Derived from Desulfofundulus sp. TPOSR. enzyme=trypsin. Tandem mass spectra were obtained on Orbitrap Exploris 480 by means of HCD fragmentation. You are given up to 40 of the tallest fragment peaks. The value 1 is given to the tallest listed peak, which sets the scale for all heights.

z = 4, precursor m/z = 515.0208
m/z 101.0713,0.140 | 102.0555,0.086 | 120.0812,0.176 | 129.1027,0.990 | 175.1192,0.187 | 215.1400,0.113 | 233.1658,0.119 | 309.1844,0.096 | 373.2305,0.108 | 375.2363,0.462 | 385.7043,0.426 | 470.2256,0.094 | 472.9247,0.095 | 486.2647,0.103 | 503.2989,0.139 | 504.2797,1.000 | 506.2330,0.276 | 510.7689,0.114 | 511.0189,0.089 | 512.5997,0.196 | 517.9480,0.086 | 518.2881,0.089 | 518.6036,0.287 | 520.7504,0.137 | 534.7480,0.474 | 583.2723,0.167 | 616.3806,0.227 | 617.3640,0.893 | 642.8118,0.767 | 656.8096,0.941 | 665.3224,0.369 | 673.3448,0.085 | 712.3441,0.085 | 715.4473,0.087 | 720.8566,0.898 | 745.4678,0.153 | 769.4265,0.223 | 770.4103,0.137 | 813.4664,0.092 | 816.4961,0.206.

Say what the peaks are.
[(175.1192, "y1"), (375.2363, "y3"), (504.2797, "y4"), (617.3640, "y5"), (309.1844, "y5 2+"), (745.4678, "y6"), (373.2305, "y6 2+"), (517.9480, "y12 3+"), (506.2330, "b4"), (470.2256, "b7 2+"), (534.7480, "b8 2+"), (583.2723, "b9 2+"), (656.8096, "b10 2+"), (720.8566, "b11 2+"), (518.6036, "b12 3+"), (486.2647, "y4-H2O"), (712.3441, "b11-NH3 2+"), (510.7689, "prec-NH3 4+"), (102.0555, "imm. E"), (120.0812, "imm. F"), (511.0189, "prec-NH3 4+ iso1")]

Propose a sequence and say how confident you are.
RAYDNYREPFKLESLR (prob. 0.99)

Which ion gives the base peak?
The identity of the m/z 504.2797 peak is y4: the last 4 residues (ESLR), charge 1+.

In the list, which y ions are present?
y1, y3, y4, y5, y6 and y12.